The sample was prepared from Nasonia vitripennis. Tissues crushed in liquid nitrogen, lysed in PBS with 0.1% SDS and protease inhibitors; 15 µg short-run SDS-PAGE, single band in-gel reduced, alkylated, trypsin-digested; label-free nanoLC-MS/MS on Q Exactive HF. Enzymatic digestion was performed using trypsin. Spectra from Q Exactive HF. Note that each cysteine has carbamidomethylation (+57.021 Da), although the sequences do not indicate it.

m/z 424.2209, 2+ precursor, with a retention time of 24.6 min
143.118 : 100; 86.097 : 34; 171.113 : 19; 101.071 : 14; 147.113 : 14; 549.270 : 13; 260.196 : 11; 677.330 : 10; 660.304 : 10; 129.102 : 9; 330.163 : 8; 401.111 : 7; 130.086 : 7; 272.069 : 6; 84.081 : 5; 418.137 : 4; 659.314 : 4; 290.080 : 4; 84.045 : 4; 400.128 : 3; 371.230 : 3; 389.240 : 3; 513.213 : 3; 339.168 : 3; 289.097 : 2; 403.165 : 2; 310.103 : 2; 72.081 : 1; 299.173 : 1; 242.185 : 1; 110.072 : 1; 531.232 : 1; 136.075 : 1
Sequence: GLQCELK (prob. 99%)
Elemental formula: C35H62N10O12S | Calculated monoisotopic mass: 846.4269 Da | Bonds covered: 5 of 6 | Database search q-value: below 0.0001 | Taxon: Nasonia vitripennis | Precursor neutral mass: 846.427 Da | Order not shown by the fragments: G1-L2
Peak annotations: 84.045 = immonium E-H2O | 84.081 = immonium K-NH3 | 86.097 = immonium L/I | 101.071 = immonium Q | 129.102 = y1-H2O+ | 130.086 = y1-NH3+ | 143.118 = a2+ | 147.113 = y1+ | 171.113 = b2+ | 242.185 = y2-H2O+ | 260.196 = y2+ | 272.069 = int CE-H2O | 289.097 = int QC | 290.080 = int CE | 299.173 = b3+ | 330.163 = y5-H2O++ | 339.168 = y5++ | 371.230 = y3-H2O+ | 389.240 = y3+ | 400.128 = int QCE-H2O | 403.165 = int CEL | 418.137 = int QCE | 549.270 = y4+ | 659.314 = y5-H2O+ | 660.304 = y5-NH3+ | 677.330 = y5+